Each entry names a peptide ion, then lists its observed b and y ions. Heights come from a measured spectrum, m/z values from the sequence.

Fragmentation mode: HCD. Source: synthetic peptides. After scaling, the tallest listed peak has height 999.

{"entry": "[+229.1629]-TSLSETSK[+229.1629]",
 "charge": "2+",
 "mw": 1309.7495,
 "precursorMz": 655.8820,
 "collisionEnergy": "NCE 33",
 "mz_array": [331.218, 376.276, 418.250, 463.308, 531.334, 564.355, 618.366, 747.409, 780.430, 848.456, 893.514, 980.546],
 "intensity_array": [759, 789, 380, 260, 420, 799, 270, 260, 969, 300, 390, 999],
 "ann": ["b_1", "y_1", "b_2", "y_2", "b_3", "y_3", "b_4", "b_5", "y_5", "b_6", "y_6", "y_7"]}

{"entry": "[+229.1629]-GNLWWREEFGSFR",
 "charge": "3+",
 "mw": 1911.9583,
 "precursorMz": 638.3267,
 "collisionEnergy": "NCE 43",
 "mz_array": [175.119, 287.192, 322.187, 401.235, 409.219, 466.241, 514.319, 521.793, 586.314, 607.291, 613.309, 650.835, 700.398, 742.352, 752.880, 756.873, 796.396, 813.894, 869.931, 871.394, 886.477],
 "intensity_array": [889, 150, 100, 959, 60, 210, 999, 100, 60, 50, 370, 230, 400, 190, 140, 20, 70, 20, 30, 260, 50],
 "ann": ["y_1", "b_1", "y_2", "b_2", "y_3", "y_4", "b_3", "b_6++", "b_7++", "y_9++", "y_5", "b_8++", "b_4", "y_6", "b_10++", "y_11++", "b_11++", "y_12++", "b_12++", "y_7", "b_5"]}

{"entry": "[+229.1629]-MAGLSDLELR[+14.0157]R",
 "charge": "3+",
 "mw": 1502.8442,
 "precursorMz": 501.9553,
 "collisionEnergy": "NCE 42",
 "mz_array": [175.119, 229.664, 294.185, 350.727, 361.211, 408.240, 432.248, 451.756, 458.320, 489.269, 572.328, 587.362, 602.353, 665.374, 689.385, 700.446, 804.412, 917.496, 1046.539],
 "intensity_array": [739, 400, 70, 889, 270, 40, 270, 50, 70, 999, 130, 50, 290, 40, 80, 60, 460, 40, 40],
 "ann": ["y_1", "y_3++", "y_4++", "y_5++", "b_1", "y_6++", "b_2", "y_7++", "y_3", "b_3", "y_10++", "y_4", "b_4", "b_10++", "b_5", "y_5", "b_6", "b_7", "b_8"]}

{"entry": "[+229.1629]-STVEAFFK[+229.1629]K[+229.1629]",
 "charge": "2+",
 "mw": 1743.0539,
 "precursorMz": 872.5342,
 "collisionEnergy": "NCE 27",
 "mz_array": [317.202, 376.276, 418.250, 514.339, 517.318, 549.857, 614.379, 646.361, 663.913, 684.900, 714.437, 717.398, 733.534, 864.466, 880.602, 1011.535, 1027.670, 1098.708, 1227.750, 1326.819, 1368.793, 1427.866],
 "intensity_array": [470, 649, 370, 90, 699, 639, 160, 999, 100, 579, 270, 569, 569, 490, 659, 280, 410, 639, 490, 200, 200, 200],
 "ann": ["b_1", "y_1", "b_2", "y_4++", "b_3", "y_5++", "y_6++", "b_4", "y_7++", "b_8++", "y_8++", "b_5", "y_2", "b_6", "y_3", "b_7", "y_4", "y_5", "y_6", "y_7", "b_8", "y_8"]}

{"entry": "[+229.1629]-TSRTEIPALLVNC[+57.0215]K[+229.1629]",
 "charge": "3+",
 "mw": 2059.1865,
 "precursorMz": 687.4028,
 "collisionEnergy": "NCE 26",
 "mz_array": [268.657, 287.679, 325.678, 375.212, 376.276, 402.724, 431.755, 459.266, 488.297, 507.793, 536.306, 543.311, 572.341, 599.853, 650.349, 656.395, 705.930, 749.418, 762.951, 804.441, 842.966, 862.502, 865.495, 917.525, 975.586, 1046.623, 1085.615, 1143.676, 1198.699, 1256.760, 1311.783, 1410.852],
 "intensity_array": [20, 20, 80, 70, 160, 130, 40, 120, 30, 40, 210, 160, 80, 529, 719, 999, 739, 400, 210, 30, 70, 160, 10, 70, 40, 20, 50, 70, 80, 20, 70, 30],
 "ann": ["y_2++", "b_3++", "y_3++", "y_4++", "y_1", "b_5++", "y_5++", "b_6++", "y_6++", "b_7++", "y_2", "b_8++", "y_8++", "b_9++", "y_3", "b_10++", "b_11++", "y_4", "b_12++", "b_5", "b_13++", "y_5", "y_13++", "b_6", "y_6", "y_7", "b_8", "y_8", "b_9", "y_9", "b_10", "b_11"]}

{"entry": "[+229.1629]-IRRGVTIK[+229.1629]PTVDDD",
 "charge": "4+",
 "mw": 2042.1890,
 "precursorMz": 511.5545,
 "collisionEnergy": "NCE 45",
 "mz_array": [134.045, 238.164, 249.072, 250.181, 271.187, 304.870, 328.232, 342.564, 343.254, 356.743, 364.099, 406.277, 456.801, 461.650, 494.001, 499.355, 513.343, 527.684, 560.706, 599.049, 637.391, 740.498, 1025.678],
 "intensity_array": [519, 10, 300, 10, 10, 140, 60, 40, 60, 30, 30, 20, 100, 999, 80, 240, 529, 220, 70, 170, 40, 50, 60],
 "ann": ["y_1", "b_4+++", "y_2", "b_2++", "b_5+++", "b_6+++", "b_3++", "b_7+++", "b_1", "b_4++", "y_3", "b_5++", "b_6++", "b_8+++", "b_9+++", "b_2", "b_7++", "b_10+++", "b_11+++", "b_12+++", "b_13+++", "b_9++", "b_7"]}

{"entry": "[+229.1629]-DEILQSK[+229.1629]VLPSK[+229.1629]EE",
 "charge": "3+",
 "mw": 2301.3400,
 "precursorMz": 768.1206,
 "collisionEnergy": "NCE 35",
 "mz_array": [345.197, 474.240, 587.324, 634.361, 636.882, 686.416, 694.432, 700.408, 721.393, 737.948, 742.958, 801.977, 818.446, 828.466, 858.519, 931.530, 1030.598],
 "intensity_array": [646, 823, 411, 118, 588, 588, 59, 235, 59, 59, 470, 59, 999, 176, 59, 235, 118],
 "ann": ["b_1", "b_2", "b_3", "y_3", "b_7++", "b_8++", "y_8++", "b_4", "y_4", "y_9++", "b_9++", "y_10++", "y_5", "b_5", "y_11++", "y_6", "y_7"]}

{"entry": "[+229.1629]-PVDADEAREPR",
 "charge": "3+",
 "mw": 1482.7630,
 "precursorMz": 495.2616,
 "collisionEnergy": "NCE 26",
 "mz_array": [175.119, 272.172, 314.680, 379.201, 401.214, 426.291, 472.233, 541.318, 606.807, 655.333, 727.382, 856.425],
 "intensity_array": [50, 509, 220, 230, 10, 20, 250, 210, 999, 20, 210, 150],
 "ann": ["y_1", "y_2", "y_5++", "y_6++", "y_3", "b_2", "y_8++", "b_3", "b_9++", "b_10++", "b_5", "b_6"]}